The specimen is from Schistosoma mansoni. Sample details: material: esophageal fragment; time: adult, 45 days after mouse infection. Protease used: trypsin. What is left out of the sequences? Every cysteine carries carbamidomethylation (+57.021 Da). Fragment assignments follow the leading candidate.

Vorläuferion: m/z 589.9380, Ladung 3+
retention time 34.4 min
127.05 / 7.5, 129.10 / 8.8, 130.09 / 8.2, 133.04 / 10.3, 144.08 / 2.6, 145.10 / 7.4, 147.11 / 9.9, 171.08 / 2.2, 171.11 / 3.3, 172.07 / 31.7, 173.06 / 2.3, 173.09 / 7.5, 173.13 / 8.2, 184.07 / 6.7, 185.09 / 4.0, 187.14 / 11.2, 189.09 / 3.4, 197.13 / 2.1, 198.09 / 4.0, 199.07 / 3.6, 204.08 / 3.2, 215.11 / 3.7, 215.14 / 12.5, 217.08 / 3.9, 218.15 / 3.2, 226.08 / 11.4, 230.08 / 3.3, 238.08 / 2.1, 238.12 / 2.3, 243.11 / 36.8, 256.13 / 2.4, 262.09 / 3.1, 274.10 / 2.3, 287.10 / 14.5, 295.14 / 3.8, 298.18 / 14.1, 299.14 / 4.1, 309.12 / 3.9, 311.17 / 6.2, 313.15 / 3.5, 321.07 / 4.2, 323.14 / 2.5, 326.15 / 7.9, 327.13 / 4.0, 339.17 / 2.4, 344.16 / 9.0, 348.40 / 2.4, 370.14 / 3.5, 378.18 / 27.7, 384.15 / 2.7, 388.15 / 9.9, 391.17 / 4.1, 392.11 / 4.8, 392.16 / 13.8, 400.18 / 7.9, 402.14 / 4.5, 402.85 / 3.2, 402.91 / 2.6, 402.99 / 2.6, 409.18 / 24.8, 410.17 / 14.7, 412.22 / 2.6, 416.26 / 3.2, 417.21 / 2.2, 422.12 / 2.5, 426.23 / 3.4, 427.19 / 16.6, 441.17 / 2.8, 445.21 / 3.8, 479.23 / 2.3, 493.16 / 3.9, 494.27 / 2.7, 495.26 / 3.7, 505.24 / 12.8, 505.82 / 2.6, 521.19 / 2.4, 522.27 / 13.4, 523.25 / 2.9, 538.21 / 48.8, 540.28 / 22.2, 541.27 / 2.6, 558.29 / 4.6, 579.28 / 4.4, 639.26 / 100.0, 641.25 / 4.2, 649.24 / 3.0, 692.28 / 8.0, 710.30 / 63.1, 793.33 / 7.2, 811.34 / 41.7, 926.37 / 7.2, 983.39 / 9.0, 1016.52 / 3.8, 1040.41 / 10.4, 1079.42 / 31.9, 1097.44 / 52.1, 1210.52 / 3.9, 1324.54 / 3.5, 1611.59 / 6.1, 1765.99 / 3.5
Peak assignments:
147.11  y1
218.15  y2
378.18  y3
538.21  y4
639.26  y5
710.30  y6
811.34  y7
926.37  y8
983.39  y9
1040.41  y10
1097.44  y11
1210.52  y12
172.07  b2
243.11  b3
344.16  b4
445.21  b5
558.29  b6
129.10  y1-18
130.09  y1-17
521.19  y4-17
692.28  y6-18
793.33  y7-18
1079.42  y11-18
226.08  b3-17
326.15  b4-18
327.13  b4-17
427.19  b5-18
540.28  b6-18
144.08  a2
215.11  a3
417.21  a5
145.10  AT-28 internal
171.11  IG internal
173.06  GD internal
173.09  AT internal
187.14  TI-28 internal
189.09  DT-28 internal
197.13  TI-18 internal
199.07  DT-18 internal
215.14  TI internal
217.08  DT internal
230.08  GGD internal
262.09  TC internal
274.10  GDT internal
287.10  GGGD internal
321.07  CC internal
392.11  CCA internal
422.12  TCC internal
493.16  ATCC internal
133.04  immonium C(cam)
Rank 1: NGATTIIGGGDTATCCAK
Confidence: very high
PTMs: only the fixed ones
Elemental formula: C69H118N22O28S2
Intensity explained: 73%
Bonds covered: 16 of 17
Precursor neutral mass: 1766.792 Da
Order not shown by the fragments: N1-G2